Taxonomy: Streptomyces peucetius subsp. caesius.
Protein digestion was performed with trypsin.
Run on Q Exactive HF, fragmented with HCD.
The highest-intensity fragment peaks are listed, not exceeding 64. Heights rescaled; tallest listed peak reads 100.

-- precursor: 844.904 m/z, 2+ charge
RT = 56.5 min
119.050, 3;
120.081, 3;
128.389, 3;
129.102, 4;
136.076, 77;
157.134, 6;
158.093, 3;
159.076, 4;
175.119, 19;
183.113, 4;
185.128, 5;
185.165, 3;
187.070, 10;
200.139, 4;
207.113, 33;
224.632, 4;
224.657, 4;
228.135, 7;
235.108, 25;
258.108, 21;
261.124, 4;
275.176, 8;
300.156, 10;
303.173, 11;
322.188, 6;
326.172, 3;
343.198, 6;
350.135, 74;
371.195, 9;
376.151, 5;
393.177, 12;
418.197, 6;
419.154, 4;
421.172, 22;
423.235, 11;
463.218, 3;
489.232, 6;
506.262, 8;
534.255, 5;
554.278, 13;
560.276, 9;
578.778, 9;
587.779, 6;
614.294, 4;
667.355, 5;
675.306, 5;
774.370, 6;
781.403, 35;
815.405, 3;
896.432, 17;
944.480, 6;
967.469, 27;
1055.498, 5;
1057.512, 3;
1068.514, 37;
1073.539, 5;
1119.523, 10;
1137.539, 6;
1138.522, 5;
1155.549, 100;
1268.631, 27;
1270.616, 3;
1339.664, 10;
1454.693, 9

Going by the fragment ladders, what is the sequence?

The 2+ precursor at m/z 844.904 corresponds to a neutral mass of 1687.793 Da.

y-ion ladder, read starting at the C-terminus, from H2O plus a proton (19.018):
y1 175.119: +156.101 = R
y2 322.188: +147.069 = F
y3 423.235: +101.047 = T
y4 554.278: +131.043 = M
y5 667.355: +113.077 = L/I
y6 781.403: +114.048 = N
y7 896.432: +115.029 = D
y8 967.469: +71.037 = A
y9 1068.514: +101.045 = T
y10 1155.549: +87.035 = S
y11 1268.631: +113.082 = L/I
y12 1339.664: +71.033 = A
y13 1454.693: +115.029 = D
Remainder from the last y ion to MH+: 234.11 = possibly A + Y, or F + S, or H + P (order not shown)

Here is the b series, read from the N-terminus and starting from a proton (1.007):
b2 235.108: +234.101 = possibly A + Y, or F + S, or H + P (order not shown)
b3 350.135: +115.027 = D
b4 421.172: +71.037 = A
b5 534.255: +113.083 = L/I

Together the steps give [gap 234.101]DALSTADNLMTFR, with each open stretch written as its mass. Read L as L or I.

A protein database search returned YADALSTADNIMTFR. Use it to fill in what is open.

234.101 = YA (calculated 234.100)
The whole peptide comes to 1687.788 Da, against 1687.793 measured.

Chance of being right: 99%
Matched peaks:
* 120.081 = Imm-F
* 136.076 = Imm-Y
* 157.134 = internal AL-28
* 158.093 = y1-17
* 159.076 = internal AD-28
* 175.119 = y1
* 185.128 = internal AL
* 187.070 = internal AD
* 200.139 = internal NI-28
* 207.113 = a2
* 228.135 = internal NI
* 235.108 = b2
* 258.108 = internal ADA
* 300.156 = internal DAL
* 322.188 = y2
* 350.135 = b3
* 371.195 = internal ADAL
* 393.177 = a4
* 421.172 = b4
* 423.235 = y3
* 506.262 = a5
* 534.255 = b5
* 554.278 = y4
* 667.355 = y5
* 781.403 = y6
* 896.432 = y7
* 967.469 = y8
* 1068.514 = y9
* 1137.539 = y10-18
* 1138.522 = y10-17
* 1155.549 = y10
* 1268.631 = y11
* 1339.664 = y12
* 1454.693 = y13